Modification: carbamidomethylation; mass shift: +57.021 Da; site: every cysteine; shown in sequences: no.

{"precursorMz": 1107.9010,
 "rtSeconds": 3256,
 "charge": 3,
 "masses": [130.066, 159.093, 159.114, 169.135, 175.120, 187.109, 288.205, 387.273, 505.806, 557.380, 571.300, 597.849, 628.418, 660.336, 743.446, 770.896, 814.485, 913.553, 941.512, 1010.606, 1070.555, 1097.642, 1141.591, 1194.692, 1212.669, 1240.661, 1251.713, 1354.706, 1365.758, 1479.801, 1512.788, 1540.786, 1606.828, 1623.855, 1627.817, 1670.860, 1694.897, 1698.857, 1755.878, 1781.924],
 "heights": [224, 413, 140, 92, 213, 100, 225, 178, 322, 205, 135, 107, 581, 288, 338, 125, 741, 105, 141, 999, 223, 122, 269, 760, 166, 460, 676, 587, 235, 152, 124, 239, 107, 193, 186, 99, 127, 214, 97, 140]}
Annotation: 159.093: imm W, 159.114: a2, 175.120: y1, 187.109: b2, 288.205: y2, 387.273: y3, 505.806: y10(2+), 557.380: y5, 571.300: b11(2+), 597.849: y12(2+), 628.418: y6, 660.336: b6, 743.446: y7, 770.896: b14(2+), 814.485: y8, 913.553: y9, 941.512: b9, 1010.606: y10, 1070.555: b10, 1097.642: y11, 1141.591: b11, 1194.692: y12, 1212.669: a12, 1240.661: b12, 1251.713: y13, 1354.706: b13, 1365.758: y14, 1479.801: y15, 1512.788: a14, 1540.786: b14, 1606.828: y17-NH3, 1623.855: y17, 1627.817: b15, 1670.860: a16, 1694.897: y18, 1698.857: b16, 1755.878: b17, 1781.924: y19
Ranking: {"SVESTRPALEAVNWSAGSNNGPSPVADAGLVLR": "99%"}
Molecular formula: C142H229N43O49 | Share of listed intensity explained: 97% | Backbone bonds with an ion: 25 of 32 | Source protein: Unconventional myosin-Va isoform X1 (LOC113499869, A0A7E5W6V9) | Precursor neutral mass: 3320.681 Da | Stretches of unproven order: S1-V2, E3-R6, P7-L9, G29-L30

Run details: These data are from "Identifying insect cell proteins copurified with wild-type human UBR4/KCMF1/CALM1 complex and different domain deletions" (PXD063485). The sample was obtained from Trichoplusia ni. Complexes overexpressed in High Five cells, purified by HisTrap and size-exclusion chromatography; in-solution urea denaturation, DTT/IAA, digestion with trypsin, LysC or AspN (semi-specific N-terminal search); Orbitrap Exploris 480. Digestion was done with trypsin. The instrument in this experiment was Orbitrap Exploris 480; ions were fragmented by HCD.